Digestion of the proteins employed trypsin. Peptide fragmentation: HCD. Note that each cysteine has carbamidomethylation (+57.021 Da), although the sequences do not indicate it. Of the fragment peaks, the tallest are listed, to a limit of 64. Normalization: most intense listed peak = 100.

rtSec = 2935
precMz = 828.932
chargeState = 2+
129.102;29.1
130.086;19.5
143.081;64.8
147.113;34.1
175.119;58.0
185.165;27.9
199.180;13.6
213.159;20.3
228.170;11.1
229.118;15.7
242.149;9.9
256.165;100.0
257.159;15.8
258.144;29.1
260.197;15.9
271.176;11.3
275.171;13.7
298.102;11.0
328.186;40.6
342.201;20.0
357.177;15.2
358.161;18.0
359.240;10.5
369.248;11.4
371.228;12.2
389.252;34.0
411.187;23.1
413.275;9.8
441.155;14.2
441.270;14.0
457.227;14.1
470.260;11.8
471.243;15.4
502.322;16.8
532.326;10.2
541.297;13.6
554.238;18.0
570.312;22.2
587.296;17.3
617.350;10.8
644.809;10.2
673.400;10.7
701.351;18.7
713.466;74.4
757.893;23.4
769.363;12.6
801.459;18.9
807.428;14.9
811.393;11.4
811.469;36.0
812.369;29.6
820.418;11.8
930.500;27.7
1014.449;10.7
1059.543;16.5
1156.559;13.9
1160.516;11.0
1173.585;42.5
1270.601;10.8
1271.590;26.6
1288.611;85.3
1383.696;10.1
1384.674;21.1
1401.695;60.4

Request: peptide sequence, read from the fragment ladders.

The precursor sits at m/z 828.932 with charge 2+, so the neutral mass is 1655.849 Da.

y ions in order from the C-terminus, measured from water plus a proton (19.018):
y1 147.113: +128.095 = K
y2 275.171: +128.058 = Q
y ion 673.400: +398.229 = a gap (residues unknown)
y ion 801.459: +128.059 = Q
y ion 930.500: +129.041 = E
y ion 1059.543: +129.043 = E
y ion 1173.585: +114.042 = N
y ion 1288.611: +115.026 = D
y ion 1401.695: +113.084 = L/I
Step from the final y ion to the whole peptide (MH+): 255.16 = a gap that may be R + V (this step gives no order)

Reading the b ions from the N-terminus, with a proton (1.007) as the start:
b ion 143.081: +142.074 = a gap consistent with A + A
b ion 256.165: +113.084 = L/I
b ion 369.248: +113.083 = L/I

Partial sequence: {142.074}LLDNEEQ{398.229}QK. Any L could be I.

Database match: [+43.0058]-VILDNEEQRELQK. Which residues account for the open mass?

142.074 Da is [+43.0058]-V, whose residues add up to 142.074.
398.229 Da is REL, whose residues add up to 398.228.
The whole peptide comes to 1655.848 Da, against 1655.849 measured.

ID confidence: 99%
Explained peaks: 256.165 is b2, 1288.611 is y10, 143.081 is b1, 1401.695 is y11, 1173.585 is y9, 147.113 is y1, 129.102 is y1-H2O, 258.144 is y2-NH3, 930.500 is y7, 1271.590 is y10-NH3, 757.893 is y12++, 1384.674 is y11-NH3, 342.201 is internal ILD, 130.086 is y1-NH3, 801.459 is y6, 701.351 is y11++, 587.296 is y9++, 1059.543 is y8, 257.159 is y2-H2O, 229.118 is internal LD, 1156.559 is y9-NH3, 275.171 is y2, 371.228 is y3-NH3, 820.418 is parent-NH3++, 369.248 is b3, 228.170 is a2, 1270.601 is y10-H2O, 673.400 is y5, 644.809 is y10++, 1383.696 is y11-H2O, 242.149 is internal LQ